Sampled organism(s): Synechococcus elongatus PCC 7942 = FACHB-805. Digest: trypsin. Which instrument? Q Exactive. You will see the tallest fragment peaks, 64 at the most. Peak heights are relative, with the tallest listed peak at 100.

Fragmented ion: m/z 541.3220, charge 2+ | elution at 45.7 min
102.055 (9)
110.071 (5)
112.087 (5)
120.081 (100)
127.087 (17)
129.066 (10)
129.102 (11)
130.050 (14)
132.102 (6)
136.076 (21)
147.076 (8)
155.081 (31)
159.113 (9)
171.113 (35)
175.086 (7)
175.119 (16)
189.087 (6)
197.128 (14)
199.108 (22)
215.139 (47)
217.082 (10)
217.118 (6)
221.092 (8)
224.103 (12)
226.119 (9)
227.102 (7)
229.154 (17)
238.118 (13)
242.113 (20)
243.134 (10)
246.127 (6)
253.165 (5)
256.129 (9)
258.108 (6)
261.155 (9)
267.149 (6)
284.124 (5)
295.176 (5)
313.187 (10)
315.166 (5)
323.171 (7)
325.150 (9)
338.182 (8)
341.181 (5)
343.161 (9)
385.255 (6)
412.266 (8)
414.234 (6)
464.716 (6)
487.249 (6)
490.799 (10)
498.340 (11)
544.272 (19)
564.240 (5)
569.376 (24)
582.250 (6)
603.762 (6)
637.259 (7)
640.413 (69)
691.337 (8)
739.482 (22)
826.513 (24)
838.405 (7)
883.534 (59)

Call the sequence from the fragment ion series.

Precursor (2+) at m/z 541.3220: neutral mass 1080.629 Da.

y ions read from the C-terminal end; the starting point is water plus a proton (19.018):
y1 132.102: +113.084 = L/I
y2 229.154: +97.052 = P
y3 385.255: +156.101 = R
y4 498.340: +113.085 = L/I
y5 569.376: +71.036 = A
y6 640.413: +71.037 = A
y7 739.482: +99.069 = V
y8 826.513: +87.031 = S
y9 883.534: +57.021 = G
Final y -> MH+: 198.10 = a gap (could be P + T, in either order)

b series, reading in from the N-terminus, initial value a proton (1.007):
b2 199.108: +198.101 = a gap (could be P + T, in either order)
b3 256.129: +57.021 = G
b4 343.161: +87.032 = S

Partial sequence: <gap 198.101>GSVAALRPL. L stands for leucine or isoleucine, which have the same mass.

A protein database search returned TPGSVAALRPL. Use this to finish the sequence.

198.101 = TP (calculated 198.100)
The whole peptide comes to 1080.629 Da, against 1080.629 measured.

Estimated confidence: 99%
Fragment assignments:
mz,ion
640.41,y_6
883.53,y_9
171.11,a_2
569.38,y_5
826.51,y_8
739.48,y_7
199.11,b_2
242.11,int PGS
229.15,y_2
238.12,b_3-H2O
224.10,int PGS-H2O
498.34,y_4
490.80,y_10²⁺
325.15,b_4-H2O
256.13,b_3
343.16,b_4
412.27,int AALR
385.26,y_3
132.10,y_1
341.18,int PGSV
315.17,a_4
112.09,imm R-NH3